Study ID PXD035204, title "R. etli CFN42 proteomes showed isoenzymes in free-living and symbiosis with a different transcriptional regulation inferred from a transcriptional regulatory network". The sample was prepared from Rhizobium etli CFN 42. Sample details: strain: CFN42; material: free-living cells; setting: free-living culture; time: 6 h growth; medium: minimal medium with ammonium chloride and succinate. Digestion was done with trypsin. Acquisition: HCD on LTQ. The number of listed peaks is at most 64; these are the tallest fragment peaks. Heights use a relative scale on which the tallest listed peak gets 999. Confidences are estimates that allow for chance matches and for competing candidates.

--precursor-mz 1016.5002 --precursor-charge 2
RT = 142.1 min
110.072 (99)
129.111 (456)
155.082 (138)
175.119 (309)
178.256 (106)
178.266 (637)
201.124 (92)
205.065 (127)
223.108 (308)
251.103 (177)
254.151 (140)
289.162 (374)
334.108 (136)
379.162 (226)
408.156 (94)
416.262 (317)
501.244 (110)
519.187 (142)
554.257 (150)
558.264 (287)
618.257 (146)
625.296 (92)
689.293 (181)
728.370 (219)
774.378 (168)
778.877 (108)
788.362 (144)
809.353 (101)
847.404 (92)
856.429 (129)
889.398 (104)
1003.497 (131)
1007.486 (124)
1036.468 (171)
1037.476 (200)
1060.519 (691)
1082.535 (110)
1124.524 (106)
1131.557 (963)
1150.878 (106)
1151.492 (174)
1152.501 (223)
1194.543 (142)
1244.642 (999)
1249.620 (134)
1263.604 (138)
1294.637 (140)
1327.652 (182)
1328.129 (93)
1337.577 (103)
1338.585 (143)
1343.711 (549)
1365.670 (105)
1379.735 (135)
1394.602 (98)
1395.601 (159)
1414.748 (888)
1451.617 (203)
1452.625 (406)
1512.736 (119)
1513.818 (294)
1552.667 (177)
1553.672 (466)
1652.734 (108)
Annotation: y1 (175.119), y2 (289.162), y4 (501.244), y5 (558.264), y7 (728.370), y8 (856.429), y9 (1003.497), y10 (1060.519), y11 (1131.557), y12 (1244.642), y13 (1343.711), y14 (1414.748), y15 (1513.818), b2 (205.065), b3 (334.108), b5 (519.187), b6 (618.257), b7 (689.293), b8 (788.362), b6-CH4SO (554.257), b7-CH4SO (625.296), internal GP (155.082)
Possible identities:
* M[Oxidation]GEGQVAVIAGFQGLGPDNR | 99%
Elemental formula: C86H138N26O29S
Monoisotopic mass: 2030.9844 Da
Precursor error: +0.7 ppm
Intensity explained: 49%
Bonds covered: 15 of 19
From protein: Aspartokinase (lysC, Q2K3S9)
Protein positions: 132-151
Order taken from the database: M1-G2, G4-Q5, G14-L15, P17-D18